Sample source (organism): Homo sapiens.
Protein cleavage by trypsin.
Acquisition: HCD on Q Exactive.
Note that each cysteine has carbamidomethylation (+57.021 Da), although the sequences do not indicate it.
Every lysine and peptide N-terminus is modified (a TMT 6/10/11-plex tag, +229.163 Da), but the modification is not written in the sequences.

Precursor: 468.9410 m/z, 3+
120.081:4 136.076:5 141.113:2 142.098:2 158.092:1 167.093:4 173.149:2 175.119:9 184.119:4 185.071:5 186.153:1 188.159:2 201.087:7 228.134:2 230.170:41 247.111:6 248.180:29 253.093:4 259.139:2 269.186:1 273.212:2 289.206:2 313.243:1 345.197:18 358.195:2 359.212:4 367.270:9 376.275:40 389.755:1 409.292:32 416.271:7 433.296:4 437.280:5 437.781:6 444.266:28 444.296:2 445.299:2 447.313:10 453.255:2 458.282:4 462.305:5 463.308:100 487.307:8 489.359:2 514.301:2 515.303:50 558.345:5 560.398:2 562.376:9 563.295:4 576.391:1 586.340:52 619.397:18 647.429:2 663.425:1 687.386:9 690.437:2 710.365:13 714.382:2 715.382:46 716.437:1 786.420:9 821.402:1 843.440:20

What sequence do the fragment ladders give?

Precursor m/z 468.9410, charge 3+, neutral mass 1403.801 Da.

Series: y; read from: C-terminus; start: water plus a proton (19.018):
y1 376.275: +357.257 = K(+229.16)
y2 463.308: +87.033 = S
y3 562.376: +99.068 = V
y4 619.397: +57.021 = G
y5 690.437: +71.040 = A
The gap from the last y ion to the whole peptide (MH+) is 714.37, which corresponds to a gap, left open

With a proton (1.007) as the starting point, the b ladder from the N-terminus reads:
b1 345.197: +344.190 = D with the terminal +229.16
b2 444.266: +99.069 = V
b3 515.303: +71.037 = A
b4 586.340: +71.037 = A
b5 715.382: +129.042 = E
b6 786.420: +71.038 = A
b7 843.440: +57.020 = G
Difference between MH+ less water and the last b ion: 543.36 = a gap, left open

The matched peptide is DVAAEAGVSK, calculated mass 1403.803 Da.

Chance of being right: 0.99
Peak labels: internal-AE 201.087, internal-AGV 228.134, tag ion 230.170, b1 345.197, y1 376.275, a2 416.271, b2 444.266, y2-H2O 445.299, y2 463.308, a3 487.307, b3 515.303, a4 558.345, y3 562.376, b4 586.340, y4 619.397, a5 687.386, y5 690.437, b5 715.382, b6 786.420, b7 843.440